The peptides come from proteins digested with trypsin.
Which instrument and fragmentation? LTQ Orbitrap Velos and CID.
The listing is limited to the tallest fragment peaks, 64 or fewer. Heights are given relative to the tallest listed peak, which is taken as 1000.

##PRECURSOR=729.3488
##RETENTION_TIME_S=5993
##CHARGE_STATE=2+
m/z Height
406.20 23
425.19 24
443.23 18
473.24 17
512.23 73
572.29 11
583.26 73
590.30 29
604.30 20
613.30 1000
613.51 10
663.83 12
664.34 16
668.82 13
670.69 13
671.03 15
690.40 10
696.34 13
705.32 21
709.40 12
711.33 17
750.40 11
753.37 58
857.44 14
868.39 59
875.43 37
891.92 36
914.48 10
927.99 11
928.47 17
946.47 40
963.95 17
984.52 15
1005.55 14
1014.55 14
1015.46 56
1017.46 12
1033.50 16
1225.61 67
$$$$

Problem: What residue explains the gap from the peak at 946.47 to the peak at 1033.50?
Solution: Taking the difference yields 87.03, in agreement with serine (S), residue mass 87.03.

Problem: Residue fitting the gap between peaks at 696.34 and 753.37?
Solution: The gap comes to 57.03. The residue that fits is glycine (G), residue mass 57.02.

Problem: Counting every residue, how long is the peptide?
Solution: 13 residues in total.

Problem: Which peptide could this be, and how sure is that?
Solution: MTPLFDGIASFCR [99%]

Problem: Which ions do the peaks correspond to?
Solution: 425.19 is y(3)+ | 443.23 is b(4)+ | 473.24 is internal PLFD | 512.23 is y(4)+ | 572.29 is b(5)-H2O+ | 583.26 is y(5)+ | 590.30 is b(5)+ | 604.30 is y(11)-H2O++ | 613.30 is y(11)++ | 663.83 is y(12)++ | 664.34 is y(12)++ M+1 | 696.34 is y(6)+ | 705.32 is b(6)+ | 753.37 is y(7)+ | 868.39 is y(8)+ | 875.43 is b(8)+ | 946.47 is b(9)+ | 1015.46 is y(9)+ | 1033.50 is b(10)+ | 1225.61 is y(11)+

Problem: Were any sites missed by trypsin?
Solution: Zero.

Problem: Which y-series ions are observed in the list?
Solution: y3, y4, y5, y6, y7, y8, y9, y11 and y12.

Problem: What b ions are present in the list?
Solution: b4, b5, b6, b8, b9 and b10.